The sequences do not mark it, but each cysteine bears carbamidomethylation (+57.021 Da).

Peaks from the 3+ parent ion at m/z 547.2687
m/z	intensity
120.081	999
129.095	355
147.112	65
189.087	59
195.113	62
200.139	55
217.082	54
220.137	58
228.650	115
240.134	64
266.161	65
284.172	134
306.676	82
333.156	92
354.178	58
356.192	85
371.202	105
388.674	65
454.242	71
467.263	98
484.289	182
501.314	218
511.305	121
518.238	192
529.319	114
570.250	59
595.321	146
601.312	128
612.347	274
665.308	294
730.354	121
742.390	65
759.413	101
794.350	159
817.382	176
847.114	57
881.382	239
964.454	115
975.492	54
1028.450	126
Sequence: KQNIQFSEFSM[Oxidation]HK
Estimated probability: 99%
Mods: oxidation on M11; Calculated monoisotopic mass: 1638.7824 Da; Bonds covered: 9 of 12; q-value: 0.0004; Order taken from the database: K1-N3, S10-M11
Assigned peaks: 120.081 b2-H2O(2+) | 147.112 y1 | 189.087 internal SE-CO | 217.082 internal SE | 240.134 b2-NH3 | 266.161 y2-H2O | 284.172 y2 | 306.676 b5(2+) | 333.156 y5(2+) | 354.178 b3-NH3 | 356.192 internal QNI | 371.202 b3 | 388.674 y6-H2O(2+) | 454.242 y4-CH4SO | 467.263 b4-NH3 | 484.289 b4 | 518.238 y4 | 570.250 y9-NH3(2+) | 595.321 b5-NH3 | 601.312 y5-CH4SO | 612.347 b5 | 665.308 y5 | 730.354 y6-CH4SO | 742.390 b6-NH3 | 759.413 b6 | 794.350 y6 | 817.382 y7-CH4SO | 881.382 y7 | 964.454 y8-CH4SO | 975.492 b8 | 1028.450 y8

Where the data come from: Derived from Xenopus laevis. The study asks how folate receptor 1 (FOLR1) acts during neural tube formation beyond its role in folate transport. FOLR1 was immunoprecipitated from lysates of neurulating Xenopus laevis embryos, and the co-precipitated proteins were identified by LC-MS/MS. Control immunoprecipitations used anti-GFP antibody or normal rabbit IgG. Proteolysis was carried out with trypsin. Spectra from Q Exactive.